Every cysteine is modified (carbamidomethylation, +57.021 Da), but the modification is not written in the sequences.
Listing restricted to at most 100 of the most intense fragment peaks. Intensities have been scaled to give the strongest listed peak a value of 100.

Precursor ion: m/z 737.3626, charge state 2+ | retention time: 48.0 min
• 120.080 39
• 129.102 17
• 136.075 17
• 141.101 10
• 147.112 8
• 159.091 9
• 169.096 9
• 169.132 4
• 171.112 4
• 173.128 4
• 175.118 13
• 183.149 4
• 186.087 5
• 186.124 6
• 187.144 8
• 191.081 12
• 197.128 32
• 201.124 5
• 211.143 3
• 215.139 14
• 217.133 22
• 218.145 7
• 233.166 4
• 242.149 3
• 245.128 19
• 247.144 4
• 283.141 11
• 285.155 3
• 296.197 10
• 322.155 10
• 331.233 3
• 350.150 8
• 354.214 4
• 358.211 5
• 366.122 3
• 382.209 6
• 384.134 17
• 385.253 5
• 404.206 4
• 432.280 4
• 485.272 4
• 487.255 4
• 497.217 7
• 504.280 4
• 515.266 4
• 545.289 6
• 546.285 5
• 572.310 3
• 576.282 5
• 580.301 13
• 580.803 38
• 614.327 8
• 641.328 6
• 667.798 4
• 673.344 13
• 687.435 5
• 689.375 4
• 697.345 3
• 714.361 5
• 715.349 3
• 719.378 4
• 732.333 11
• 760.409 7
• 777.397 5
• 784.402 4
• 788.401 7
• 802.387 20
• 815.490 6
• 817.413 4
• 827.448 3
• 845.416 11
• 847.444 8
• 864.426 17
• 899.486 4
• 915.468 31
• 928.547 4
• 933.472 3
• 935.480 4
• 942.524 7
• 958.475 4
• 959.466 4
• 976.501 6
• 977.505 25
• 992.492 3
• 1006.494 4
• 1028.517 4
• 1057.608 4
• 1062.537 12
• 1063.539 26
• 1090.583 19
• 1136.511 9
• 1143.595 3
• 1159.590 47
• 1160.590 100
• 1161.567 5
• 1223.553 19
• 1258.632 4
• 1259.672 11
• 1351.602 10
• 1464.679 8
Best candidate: DMHLLSCLESLR, 0.90
PTMs: only the fixed ones; Matched intensity: 13%; Bonds covered: 7 of 11; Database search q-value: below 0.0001; Species: Mus musculus; Precursor neutral mass: 1472.711 Da; Order not fixed by the main ion series: D1-M2, C7-L8, E9-L11
Interpreted peaks: 175.118 y1+, 358.211 y3-NH3+, 366.122 b3-H2O+, 384.134 b3+, 487.255 y4-NH3+, 497.217 b4+, 504.280 y4+, 614.327 y10++, 697.345 b6+, 777.397 y6+, 864.426 y7+, 977.505 y8+, 1090.583 y9+
Probably co-isolated: ITVPFLEQCPIR, 2+, precursor 736.90. Ions: 215.139 b2+, 385.253 y3+, 545.289 y4+, 673.344 y5+, 802.387 y6+, 915.468 y7+, 1062.537 y8+, 1159.590 y9+

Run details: The biological source of the sample is Mus musculus. Sample conditions: material: liver; extract: carbamyl-lysine peptide immunoenrichment. Digestion enzyme: trypsin. Which instrument and fragmentation? Orbitrap Fusion Lumos and HCD.